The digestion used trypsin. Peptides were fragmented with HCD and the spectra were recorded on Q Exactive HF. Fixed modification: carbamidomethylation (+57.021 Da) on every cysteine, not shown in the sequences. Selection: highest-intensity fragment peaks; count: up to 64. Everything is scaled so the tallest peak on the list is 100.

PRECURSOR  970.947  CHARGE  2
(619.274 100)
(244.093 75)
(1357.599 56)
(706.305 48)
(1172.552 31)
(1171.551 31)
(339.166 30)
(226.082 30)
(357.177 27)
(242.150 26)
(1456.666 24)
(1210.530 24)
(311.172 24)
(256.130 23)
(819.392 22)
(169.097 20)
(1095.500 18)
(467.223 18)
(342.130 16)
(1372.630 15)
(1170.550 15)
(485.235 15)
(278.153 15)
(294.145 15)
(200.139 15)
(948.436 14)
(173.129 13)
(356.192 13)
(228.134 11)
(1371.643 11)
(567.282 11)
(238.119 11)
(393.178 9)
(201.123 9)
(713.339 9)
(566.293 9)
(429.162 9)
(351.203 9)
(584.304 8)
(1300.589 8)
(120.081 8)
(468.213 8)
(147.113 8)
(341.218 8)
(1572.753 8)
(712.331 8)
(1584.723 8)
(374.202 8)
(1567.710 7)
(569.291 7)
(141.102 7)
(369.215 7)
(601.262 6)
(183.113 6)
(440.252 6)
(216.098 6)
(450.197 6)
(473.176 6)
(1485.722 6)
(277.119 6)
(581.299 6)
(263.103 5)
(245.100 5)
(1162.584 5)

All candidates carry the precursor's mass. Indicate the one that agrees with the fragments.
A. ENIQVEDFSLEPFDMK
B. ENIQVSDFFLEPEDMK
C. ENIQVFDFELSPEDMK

C. Looking at matched b and y ions, we get 11 for A, 11 for B and 16 for C.

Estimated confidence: firm
Assignments: 619.274 = y5+ | 244.093 = b2+ | 1357.599 = y11+ | 706.305 = y6+ | 339.166 = b3-H2O+ | 226.082 = b2-H2O+ | 357.177 = b3+ | 242.150 = internal-IQ | 1456.666 = y12+ | 1210.530 = y10+ | 819.392 = y7+ | 1095.500 = y9+ | 467.223 = b4-H2O+ | 342.130 = internal-PED | 485.235 = b4+ | 278.153 = y2+ | 200.139 = internal-NI-CO | 948.436 = y8+ | 173.129 = internal-LS-CO | 356.192 = internal-NIQ | 228.134 = internal-NI | 567.282 = b5-NH3+ | 393.178 = y3+ | 201.123 = internal-LS | 566.293 = b5-H2O+ | 429.162 = internal-SPED | 584.304 = b5+ | 120.081 = imm(F) | 468.213 = b4-NH3+ | 147.113 = y1+ | 341.218 = internal-IQV | 1584.723 = y13+ | 1567.710 = y13-NH3+ | 601.262 = y5-H2O+ | 183.113 = internal-LS-H2O | 216.098 = a2+ | 277.119 = internal-FE | 263.103 = internal-FD